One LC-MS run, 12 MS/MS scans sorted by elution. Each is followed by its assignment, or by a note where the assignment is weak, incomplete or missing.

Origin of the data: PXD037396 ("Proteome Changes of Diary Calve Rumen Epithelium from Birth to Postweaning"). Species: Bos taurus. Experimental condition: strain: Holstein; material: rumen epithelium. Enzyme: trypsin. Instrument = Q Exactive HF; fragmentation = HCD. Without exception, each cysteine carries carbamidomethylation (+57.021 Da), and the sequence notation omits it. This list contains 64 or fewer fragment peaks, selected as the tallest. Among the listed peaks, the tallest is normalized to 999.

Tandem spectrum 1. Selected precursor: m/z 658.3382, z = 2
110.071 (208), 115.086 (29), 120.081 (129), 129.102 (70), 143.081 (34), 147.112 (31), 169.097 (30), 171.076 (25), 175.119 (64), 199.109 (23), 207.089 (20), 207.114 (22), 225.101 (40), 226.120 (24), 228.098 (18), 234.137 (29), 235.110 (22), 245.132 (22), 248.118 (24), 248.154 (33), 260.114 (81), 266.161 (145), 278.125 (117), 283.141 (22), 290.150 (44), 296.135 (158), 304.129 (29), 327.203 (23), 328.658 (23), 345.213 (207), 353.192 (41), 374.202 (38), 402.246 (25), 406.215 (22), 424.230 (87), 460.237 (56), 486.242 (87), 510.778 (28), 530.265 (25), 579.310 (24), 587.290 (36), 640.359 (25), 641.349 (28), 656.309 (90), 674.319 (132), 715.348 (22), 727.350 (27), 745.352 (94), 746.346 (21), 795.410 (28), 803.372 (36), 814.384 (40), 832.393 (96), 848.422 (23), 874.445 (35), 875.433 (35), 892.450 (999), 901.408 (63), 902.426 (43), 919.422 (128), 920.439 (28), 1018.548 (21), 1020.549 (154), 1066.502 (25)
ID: ASHKPTYENLR
Confidence in the match: confident, 99%
Also possible: none
Modified residues: none
Bonds covered: 5 of 10
What each peak is: 110.071 -> H immonium | 175.119 -> y1 | 199.109 -> int(PT) | 266.161 -> int(HK) | 278.125 -> b3-H2O | 296.135 -> b3 | 327.203 -> int(KPT) | 353.192 -> int(SHK) | 402.246 -> y3 | 424.230 -> b4 | 510.778 -> y8(2+) | 579.310 -> y9(2+) | 874.445 -> y7-H2O | 875.433 -> y7-NH3 | 892.450 -> y7 | 1020.549 -> y8

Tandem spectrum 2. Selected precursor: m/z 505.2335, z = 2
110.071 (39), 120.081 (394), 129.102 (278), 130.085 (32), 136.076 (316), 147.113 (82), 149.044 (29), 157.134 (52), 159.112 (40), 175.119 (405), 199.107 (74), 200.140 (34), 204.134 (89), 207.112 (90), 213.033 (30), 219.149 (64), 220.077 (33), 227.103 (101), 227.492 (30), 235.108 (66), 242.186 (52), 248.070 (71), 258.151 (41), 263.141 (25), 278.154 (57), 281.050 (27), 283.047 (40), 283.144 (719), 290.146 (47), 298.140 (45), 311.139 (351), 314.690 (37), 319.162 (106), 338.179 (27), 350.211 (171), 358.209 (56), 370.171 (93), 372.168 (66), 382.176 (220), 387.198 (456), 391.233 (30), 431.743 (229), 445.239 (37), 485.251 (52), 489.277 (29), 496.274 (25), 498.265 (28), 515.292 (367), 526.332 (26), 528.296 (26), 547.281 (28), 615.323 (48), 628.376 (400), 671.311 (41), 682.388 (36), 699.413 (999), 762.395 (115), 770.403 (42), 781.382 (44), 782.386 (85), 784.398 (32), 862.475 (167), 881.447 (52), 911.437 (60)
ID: SCFSHLMK
Confidence in the match: fairly confident, 90%
Also possible: none
Modified residues: only the fixed ones
Bonds covered: 6 of 7
What each peak is: 110.071 -> H immonium | 120.081 -> F immonium | 129.102 -> y1-H2O | 130.085 -> y1-NH3 | 147.113 -> y1 | 220.077 -> a2 | 248.070 -> b2 | 278.154 -> y2 | 391.233 -> y3 | 528.296 -> y4 | 615.323 -> y5 | 762.395 -> y6
Likely also present: FYALKPDR/2 at m/z 505.28, with 175.119 -> y1 | 290.146 -> y2 | 311.139 -> b2 | 382.176 -> b3 | 387.198 -> y3 | 515.292 -> y4 | 628.376 -> y5 | 699.413 -> y6 | 862.475 -> y7

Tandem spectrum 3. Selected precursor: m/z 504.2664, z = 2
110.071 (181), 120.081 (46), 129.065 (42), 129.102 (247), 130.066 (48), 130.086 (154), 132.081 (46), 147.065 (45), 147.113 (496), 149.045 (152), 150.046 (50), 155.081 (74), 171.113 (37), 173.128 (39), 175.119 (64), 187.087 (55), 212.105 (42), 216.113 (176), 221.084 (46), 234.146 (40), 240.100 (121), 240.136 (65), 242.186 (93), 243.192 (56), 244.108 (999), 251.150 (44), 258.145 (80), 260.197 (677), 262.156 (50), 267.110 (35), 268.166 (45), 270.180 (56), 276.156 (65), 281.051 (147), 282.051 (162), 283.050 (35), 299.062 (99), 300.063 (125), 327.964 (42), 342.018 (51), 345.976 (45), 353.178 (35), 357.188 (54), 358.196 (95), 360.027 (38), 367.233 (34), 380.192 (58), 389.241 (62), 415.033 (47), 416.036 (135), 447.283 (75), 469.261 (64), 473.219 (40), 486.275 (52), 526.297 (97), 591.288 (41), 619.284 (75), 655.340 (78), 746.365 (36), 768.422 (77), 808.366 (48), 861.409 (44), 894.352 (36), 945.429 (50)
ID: (-17.03)-QQLEHLEK
Confidence in the match: fairly confident, 90%
Also possible: none
Modified residues: cyclisation to pyroglutamate on the N-terminus
Bonds covered: 6 of 7
What each peak is: 110.071 -> H immonium | 129.102 -> y1-H2O | 130.086 -> y1-NH3 | 147.113 -> y1 | 212.105 -> a2 | 240.100 -> b2 | 258.145 -> y2-H2O | 276.156 -> y2 | 353.178 -> b3 | 380.192 -> int(LEH) | 389.241 -> y3 | 526.297 -> y4 | 591.288 -> a5 | 619.284 -> b5 | 655.340 -> y5 | 768.422 -> y6 | 861.409 -> b7

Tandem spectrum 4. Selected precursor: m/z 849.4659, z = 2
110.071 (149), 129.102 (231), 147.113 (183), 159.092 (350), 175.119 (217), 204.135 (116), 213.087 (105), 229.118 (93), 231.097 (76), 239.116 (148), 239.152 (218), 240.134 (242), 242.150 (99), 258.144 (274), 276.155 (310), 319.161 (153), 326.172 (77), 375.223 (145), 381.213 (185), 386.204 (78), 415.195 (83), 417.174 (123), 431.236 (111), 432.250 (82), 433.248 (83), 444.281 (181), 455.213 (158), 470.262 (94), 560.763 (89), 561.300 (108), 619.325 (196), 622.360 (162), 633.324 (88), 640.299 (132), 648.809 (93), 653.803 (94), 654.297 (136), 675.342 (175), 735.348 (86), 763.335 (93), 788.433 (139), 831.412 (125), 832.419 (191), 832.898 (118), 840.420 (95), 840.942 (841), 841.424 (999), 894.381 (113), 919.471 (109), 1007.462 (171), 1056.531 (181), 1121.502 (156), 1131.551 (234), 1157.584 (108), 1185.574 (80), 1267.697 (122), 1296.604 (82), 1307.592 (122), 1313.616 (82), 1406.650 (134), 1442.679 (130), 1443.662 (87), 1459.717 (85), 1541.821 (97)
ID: RKQEELQLLEQQR
Confidence in the match: fairly confident, 90%
Also possible: none
Modified residues: none
Bonds covered: 3 of 12
What each peak is: 175.119 -> y1 | 431.236 -> y3 | 840.942 -> precursor-NH3(2+) | 1267.697 -> b10 | 1541.821 -> y12

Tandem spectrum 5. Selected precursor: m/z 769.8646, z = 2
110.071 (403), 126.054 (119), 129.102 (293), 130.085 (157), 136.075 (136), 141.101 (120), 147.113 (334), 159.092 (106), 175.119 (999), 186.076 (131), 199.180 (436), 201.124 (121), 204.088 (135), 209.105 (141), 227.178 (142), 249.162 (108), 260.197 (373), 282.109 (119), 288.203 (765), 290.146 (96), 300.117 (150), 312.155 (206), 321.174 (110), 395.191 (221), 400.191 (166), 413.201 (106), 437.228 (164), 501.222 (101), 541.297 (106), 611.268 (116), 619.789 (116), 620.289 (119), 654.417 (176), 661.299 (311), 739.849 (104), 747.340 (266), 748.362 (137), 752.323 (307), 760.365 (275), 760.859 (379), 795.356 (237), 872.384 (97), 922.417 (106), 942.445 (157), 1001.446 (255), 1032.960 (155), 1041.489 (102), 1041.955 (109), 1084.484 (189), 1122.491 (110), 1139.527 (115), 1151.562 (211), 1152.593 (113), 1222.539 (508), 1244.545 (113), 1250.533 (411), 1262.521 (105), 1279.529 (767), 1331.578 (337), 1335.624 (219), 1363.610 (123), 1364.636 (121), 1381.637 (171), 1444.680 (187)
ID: RQDFNPNEYDLK
Confidence in the match: confident, 99%
Also possible: none
Modified residues: none
Bonds covered: 6 of 11
What each peak is: 129.102 -> y1-H2O | 130.085 -> y1-NH3 | 136.075 -> Y immonium | 147.113 -> y1 | 260.197 -> y2 | 400.191 -> b3 | 501.222 -> b8(2+) | 661.299 -> b5 | 760.859 -> precursor-H2O(2+) | 872.384 -> b7 | 1001.446 -> b8 | 1122.491 -> y9-NH3 | 1139.527 -> y9 | 1262.521 -> b10-NH3 | 1279.529 -> b10

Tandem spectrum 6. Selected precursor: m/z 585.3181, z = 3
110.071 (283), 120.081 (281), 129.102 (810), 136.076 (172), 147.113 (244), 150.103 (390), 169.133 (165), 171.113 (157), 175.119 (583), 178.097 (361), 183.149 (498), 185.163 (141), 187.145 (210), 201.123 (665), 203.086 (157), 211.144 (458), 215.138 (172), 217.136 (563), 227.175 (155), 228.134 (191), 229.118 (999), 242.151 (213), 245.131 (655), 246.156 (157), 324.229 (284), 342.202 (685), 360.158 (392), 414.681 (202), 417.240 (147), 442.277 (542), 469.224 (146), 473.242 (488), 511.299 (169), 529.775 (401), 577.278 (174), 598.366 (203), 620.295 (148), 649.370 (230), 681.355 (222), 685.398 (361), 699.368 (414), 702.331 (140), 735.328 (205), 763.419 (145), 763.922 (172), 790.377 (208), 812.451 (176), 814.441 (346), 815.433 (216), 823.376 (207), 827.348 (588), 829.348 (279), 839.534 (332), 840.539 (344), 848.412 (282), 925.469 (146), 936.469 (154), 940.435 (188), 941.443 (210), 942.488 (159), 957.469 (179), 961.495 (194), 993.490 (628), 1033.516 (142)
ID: KPDSGLTLQESGVPGLR
Confidence in the match: fairly confident, 90%
Also possible: none
Modified residues: none
Bonds covered: 7 of 16
What each peak is: 175.119 -> y1 | 442.277 -> y4 | 598.366 -> y6 | 681.355 -> b7-H2O | 685.398 -> y7 | 699.368 -> b7 | 812.451 -> b8 | 814.441 -> y8 | 925.469 -> y9-NH3

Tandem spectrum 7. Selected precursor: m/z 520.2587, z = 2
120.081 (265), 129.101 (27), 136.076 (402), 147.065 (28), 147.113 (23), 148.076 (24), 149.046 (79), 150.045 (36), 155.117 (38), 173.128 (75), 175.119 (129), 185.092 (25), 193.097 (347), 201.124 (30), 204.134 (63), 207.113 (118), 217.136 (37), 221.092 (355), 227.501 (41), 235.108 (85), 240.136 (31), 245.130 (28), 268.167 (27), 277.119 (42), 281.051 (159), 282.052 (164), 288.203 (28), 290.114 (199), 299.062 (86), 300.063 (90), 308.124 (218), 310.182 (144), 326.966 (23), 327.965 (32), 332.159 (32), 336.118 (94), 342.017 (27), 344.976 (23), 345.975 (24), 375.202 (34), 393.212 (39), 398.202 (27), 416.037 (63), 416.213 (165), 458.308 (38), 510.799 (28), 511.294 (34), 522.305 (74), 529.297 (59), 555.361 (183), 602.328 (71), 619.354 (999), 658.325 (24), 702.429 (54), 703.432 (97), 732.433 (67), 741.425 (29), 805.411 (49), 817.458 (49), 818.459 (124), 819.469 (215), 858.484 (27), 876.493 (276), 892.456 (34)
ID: FSFELPDGK
Confidence in the match: fairly confident, 90%
Also possible: none
Modified residues: none
Bonds covered: 5 of 8
What each peak is: 120.081 -> F immonium | 129.101 -> y1-H2O | 147.113 -> y1 | 204.134 -> y2 | 207.113 -> a2 | 235.108 -> b2 | 398.202 -> y4-H2O | 416.213 -> y4 | 529.297 -> y5 | 805.411 -> y7
Likely also present: GYDFPAVLR/2 at m/z 519.28, with 175.119 -> y1 | 221.092 -> b2 | 288.203 -> y2 | 336.118 -> b3 | 458.308 -> y4 | 555.361 -> y5 | 702.429 -> y6 | 817.458 -> y7

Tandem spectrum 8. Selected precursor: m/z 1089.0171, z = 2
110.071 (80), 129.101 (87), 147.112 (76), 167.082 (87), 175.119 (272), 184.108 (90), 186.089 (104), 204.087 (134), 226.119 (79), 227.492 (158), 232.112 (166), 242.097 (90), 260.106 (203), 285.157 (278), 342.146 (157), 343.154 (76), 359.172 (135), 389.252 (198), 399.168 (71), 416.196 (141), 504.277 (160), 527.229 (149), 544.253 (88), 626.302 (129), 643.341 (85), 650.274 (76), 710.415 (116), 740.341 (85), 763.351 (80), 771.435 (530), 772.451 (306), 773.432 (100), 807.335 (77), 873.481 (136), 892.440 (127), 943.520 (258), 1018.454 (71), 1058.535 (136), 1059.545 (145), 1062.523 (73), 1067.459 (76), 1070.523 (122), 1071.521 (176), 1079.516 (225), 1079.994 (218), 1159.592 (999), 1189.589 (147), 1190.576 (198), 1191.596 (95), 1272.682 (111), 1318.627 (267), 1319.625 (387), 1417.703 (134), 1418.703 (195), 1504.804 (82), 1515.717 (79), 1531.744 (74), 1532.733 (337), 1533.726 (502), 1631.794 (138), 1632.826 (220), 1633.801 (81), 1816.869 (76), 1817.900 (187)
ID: AEGENEFQIPGISGSASDQLK
Confidence in the match: fairly confident, 90%
Also possible: none
Modified residues: none
Bonds covered: 5 of 20
What each peak is: 129.101 -> y1-H2O | 147.112 -> y1 | 643.341 -> y6-H2O | 892.440 -> y9 | 1018.454 -> b9 | 1062.523 -> y11 | 1159.592 -> y12 | 1272.682 -> y13

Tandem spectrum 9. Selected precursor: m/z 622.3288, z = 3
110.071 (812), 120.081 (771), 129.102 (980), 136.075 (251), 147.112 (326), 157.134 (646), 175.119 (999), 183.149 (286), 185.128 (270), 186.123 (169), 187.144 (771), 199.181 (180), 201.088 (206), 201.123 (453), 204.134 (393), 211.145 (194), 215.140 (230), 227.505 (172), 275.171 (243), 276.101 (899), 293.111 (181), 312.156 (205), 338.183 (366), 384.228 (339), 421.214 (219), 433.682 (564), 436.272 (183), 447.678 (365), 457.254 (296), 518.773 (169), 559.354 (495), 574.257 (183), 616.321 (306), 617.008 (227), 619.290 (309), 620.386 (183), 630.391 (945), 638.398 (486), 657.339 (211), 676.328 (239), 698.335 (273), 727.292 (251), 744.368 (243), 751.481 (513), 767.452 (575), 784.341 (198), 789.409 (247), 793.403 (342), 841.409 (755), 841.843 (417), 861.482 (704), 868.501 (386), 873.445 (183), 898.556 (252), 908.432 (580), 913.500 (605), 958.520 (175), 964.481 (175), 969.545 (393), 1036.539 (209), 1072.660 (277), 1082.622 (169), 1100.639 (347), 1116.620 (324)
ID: ETKEEVLKDFEELAGK
Confidence in the match: fairly confident, 90%
Also possible: none
Modified residues: none
Bonds covered: 6 of 15
What each peak is: 120.081 -> F immonium | 129.102 -> y1-H2O | 147.112 -> y1 | 186.123 -> y2-H2O | 204.134 -> y2 | 275.171 -> y3 | 518.773 -> y9(2+) | 616.321 -> precursor-H2O(3+) | 698.335 -> b6-H2O | 793.403 -> y7 | 908.432 -> y8 | 1036.539 -> y9
Likely also present: RLPVATIFTTHATLLGR/3 at m/z 623.04, with 175.119 -> y1 | 559.354 -> y5 | 630.391 -> y6 | 638.398 -> b6 | 751.481 -> b7 | 767.452 -> y7 | 868.501 -> y8 | 898.556 -> b8 | 969.545 -> y9 | 1100.639 -> b10 | 1116.620 -> y10

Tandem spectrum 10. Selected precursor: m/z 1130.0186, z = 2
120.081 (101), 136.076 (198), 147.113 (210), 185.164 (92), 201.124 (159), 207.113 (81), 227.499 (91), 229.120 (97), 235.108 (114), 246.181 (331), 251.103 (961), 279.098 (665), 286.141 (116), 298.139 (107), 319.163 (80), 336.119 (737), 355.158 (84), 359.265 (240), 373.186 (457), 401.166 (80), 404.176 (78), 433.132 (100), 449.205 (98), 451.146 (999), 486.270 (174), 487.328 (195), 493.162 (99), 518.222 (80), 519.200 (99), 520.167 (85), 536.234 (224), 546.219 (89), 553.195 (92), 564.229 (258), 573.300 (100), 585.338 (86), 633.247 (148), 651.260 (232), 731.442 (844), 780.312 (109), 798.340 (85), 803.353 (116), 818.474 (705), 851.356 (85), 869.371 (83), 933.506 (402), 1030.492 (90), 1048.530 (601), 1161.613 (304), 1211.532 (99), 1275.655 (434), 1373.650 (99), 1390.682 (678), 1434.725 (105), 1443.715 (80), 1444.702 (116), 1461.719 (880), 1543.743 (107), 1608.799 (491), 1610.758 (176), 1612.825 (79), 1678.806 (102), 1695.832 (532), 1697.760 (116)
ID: DYGDLSFADNLDDSPFQIVK
Confidence in the match: confident, 99%
Also possible: none
Modified residues: none
Bonds covered: 17 of 19
What each peak is: 120.081 -> F immonium | 136.076 -> Y immonium | 147.113 -> y1 | 201.124 -> int(LS) | 207.113 -> int(SF-CO) | 229.120 -> int(DL) | 235.108 -> int(SF) | 246.181 -> y2 | 251.103 -> a2 | 279.098 -> b2 | 286.141 -> int(GDL) | 336.119 -> b3 | 359.265 -> y3 | 373.186 -> int(PFQ) | 433.132 -> b4-H2O | 449.205 -> int(YGDL) | 451.146 -> b4 | 486.270 -> int(PFQI) | 487.328 -> y4 | 536.234 -> a5 | 546.219 -> b5-H2O | 564.229 -> b5 | 585.338 -> int(PFQIV) | 633.247 -> b6-H2O | 651.260 -> b6 | 731.442 -> y6 | 780.312 -> b7-H2O | 798.340 -> b7 | 818.474 -> y7 | 851.356 -> b8-H2O | 869.371 -> b8 | 933.506 -> y8 | 1048.530 -> y9 | 1161.613 -> y10 | 1211.532 -> b11 | 1275.655 -> y11 | 1373.650 -> y12-NH3 | 1390.682 -> y12 | 1443.715 -> y13-H2O | 1444.702 -> y13-NH3 | 1461.719 -> y13 | 1608.799 -> y14 | 1678.806 -> y15-NH3 | 1695.832 -> y15

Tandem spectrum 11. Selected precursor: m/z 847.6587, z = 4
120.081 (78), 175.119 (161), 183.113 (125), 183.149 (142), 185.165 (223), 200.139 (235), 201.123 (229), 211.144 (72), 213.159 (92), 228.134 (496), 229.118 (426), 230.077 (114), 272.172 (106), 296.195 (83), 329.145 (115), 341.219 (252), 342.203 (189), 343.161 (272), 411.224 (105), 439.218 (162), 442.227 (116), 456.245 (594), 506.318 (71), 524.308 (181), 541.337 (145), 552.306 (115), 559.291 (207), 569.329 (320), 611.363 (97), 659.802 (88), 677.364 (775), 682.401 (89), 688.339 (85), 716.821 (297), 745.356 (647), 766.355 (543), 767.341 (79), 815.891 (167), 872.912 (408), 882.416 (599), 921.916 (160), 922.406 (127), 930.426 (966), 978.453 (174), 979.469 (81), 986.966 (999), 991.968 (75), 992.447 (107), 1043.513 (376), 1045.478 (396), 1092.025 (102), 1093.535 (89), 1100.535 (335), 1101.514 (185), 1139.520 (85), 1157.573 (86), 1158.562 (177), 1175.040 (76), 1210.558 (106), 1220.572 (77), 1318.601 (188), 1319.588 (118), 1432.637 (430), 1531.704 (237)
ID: LVDPLGEMLAASWEEHATCLANAEEQHLPR
Confidence in the match: tentative, 60%
Also possible: none of these, tentative, 40%
What each peak is: 175.119 -> y1 | 185.165 -> a2 | 213.159 -> b2 | 272.172 -> y2 | 1093.535 -> y9 | 1139.520 -> y19(2+) | 1175.040 -> y20(2+) | 1210.558 -> y21(2+)
Likely also present: LDINLLDNVVNCLYHGEGAQQR/3 at m/z 847.76, with 229.118 -> b2 | 342.203 -> b3 | 456.245 -> b4 | 569.329 -> b5 | 688.339 -> y6 | 745.356 -> y7 | 882.416 -> y8 | 1045.478 -> y9 | 1158.562 -> y10 | 1318.601 -> y11 | 1432.637 -> y12 | 1531.704 -> y13

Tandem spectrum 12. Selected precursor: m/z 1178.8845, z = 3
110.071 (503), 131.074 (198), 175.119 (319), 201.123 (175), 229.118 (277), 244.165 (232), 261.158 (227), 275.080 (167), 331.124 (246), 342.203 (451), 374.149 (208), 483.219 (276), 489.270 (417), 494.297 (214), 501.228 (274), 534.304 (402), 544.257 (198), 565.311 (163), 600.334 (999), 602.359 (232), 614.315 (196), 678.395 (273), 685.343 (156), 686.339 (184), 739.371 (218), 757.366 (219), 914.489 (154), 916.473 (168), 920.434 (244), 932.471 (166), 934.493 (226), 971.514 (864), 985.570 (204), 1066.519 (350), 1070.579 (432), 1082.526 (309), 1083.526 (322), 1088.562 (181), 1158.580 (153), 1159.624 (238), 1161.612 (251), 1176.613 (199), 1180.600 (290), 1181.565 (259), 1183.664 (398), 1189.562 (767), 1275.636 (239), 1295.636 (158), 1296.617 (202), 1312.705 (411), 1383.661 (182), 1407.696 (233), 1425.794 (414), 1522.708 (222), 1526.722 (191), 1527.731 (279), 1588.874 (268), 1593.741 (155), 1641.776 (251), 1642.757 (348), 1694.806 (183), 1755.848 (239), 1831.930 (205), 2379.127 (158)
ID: SAGDLGIAVCNVPAASVEETADSTMCHILNLYR
Confidence in the match: fairly confident, 90%
Also possible: none
Modified residues: only the fixed ones
Bonds covered: 13 of 32
What each peak is: 110.071 -> H immonium | 175.119 -> y1 | 331.124 -> b4 | 374.149 -> int(VCN) | 483.219 -> b6-H2O | 501.228 -> b6 | 565.311 -> y4 | 614.315 -> b7 | 678.395 -> y5 | 685.343 -> b8 | 1088.562 -> y8 | 1189.562 -> y21(2+) | 1407.696 -> y11 | 1522.708 -> y12 | 1593.741 -> y13 | 1694.806 -> y14
Likely also present: DIIFLLDGSSNVGETNFPYVR/2 at m/z 1178.59, with 229.118 -> b2 | 342.203 -> b3 | 489.270 -> b4 | 534.304 -> y4 | 602.359 -> b5 | 1082.526 -> y9 | 1295.636 -> y11 | 1526.722 -> y14